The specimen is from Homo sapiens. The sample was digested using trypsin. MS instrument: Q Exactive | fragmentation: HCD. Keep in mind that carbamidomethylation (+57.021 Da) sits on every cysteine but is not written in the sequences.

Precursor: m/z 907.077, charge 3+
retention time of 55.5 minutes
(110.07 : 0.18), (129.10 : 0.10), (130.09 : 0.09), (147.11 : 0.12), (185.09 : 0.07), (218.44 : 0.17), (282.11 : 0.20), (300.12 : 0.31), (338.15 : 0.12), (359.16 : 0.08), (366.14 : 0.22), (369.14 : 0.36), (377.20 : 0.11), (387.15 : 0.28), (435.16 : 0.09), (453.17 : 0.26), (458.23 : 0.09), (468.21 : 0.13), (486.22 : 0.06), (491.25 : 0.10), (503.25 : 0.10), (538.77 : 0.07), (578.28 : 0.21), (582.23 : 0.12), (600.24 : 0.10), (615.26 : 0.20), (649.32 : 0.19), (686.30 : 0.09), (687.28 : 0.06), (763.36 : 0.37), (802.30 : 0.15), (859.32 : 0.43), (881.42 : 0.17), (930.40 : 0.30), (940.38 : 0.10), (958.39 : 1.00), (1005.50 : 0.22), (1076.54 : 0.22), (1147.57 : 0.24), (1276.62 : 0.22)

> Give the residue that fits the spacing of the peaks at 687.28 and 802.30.
The distance between the peaks is 115.02, which fits the residue mass of aspartate (D), 115.03.

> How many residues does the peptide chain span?
A total of 25 residues.

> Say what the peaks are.
147.11 [y1 +K]; 377.20 [y3 +TE]; 491.25 [y4 +N]; 578.28 [y5 +S]; 649.32 [y6 +A]; 763.36 [y7 +N]; 1005.50 [y8 +K(gg)]; 503.25 [y8++]; 1076.54 [y9 +A]; 538.77 [y9++]; 1147.57 [y10 +A]; 1276.62 [y11 +E]; 881.42 [y16++]; 366.14 [b3 +(ac)-ADH]; 453.17 [b4 +S]; 600.24 [b5 +F]; 687.28 [b6 +S]; 802.30 [b7 +D]; 859.32 [b8 +G]; 958.39 [b9 +V]; 129.10 [y1-H2O]; 130.09 [y1-NH3]; 435.16 [b4-H2O]; 582.23 [b5-H2O]; 940.38 [b9-H2O]; 338.15 [a3]; 930.40 [a9]; 185.09 [PS internal]; 282.11 [PSD-H2O internal]; 300.12 [PSD internal]; 359.16 [SDGV internal]; 387.15 [PSDS internal]; 486.22 [PSDSV internal]; 615.26 [PSDSVE internal]; 110.07 [H immonium]

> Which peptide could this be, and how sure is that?
(ac)-ADHSFSDGVPSDSVEAAK(gg)NASNTEK
ID confidence: 0.99

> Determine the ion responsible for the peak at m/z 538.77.
That peak, m/z 538.77, is y9++: the last 9 residues (AKNASNTEK), charge 2+.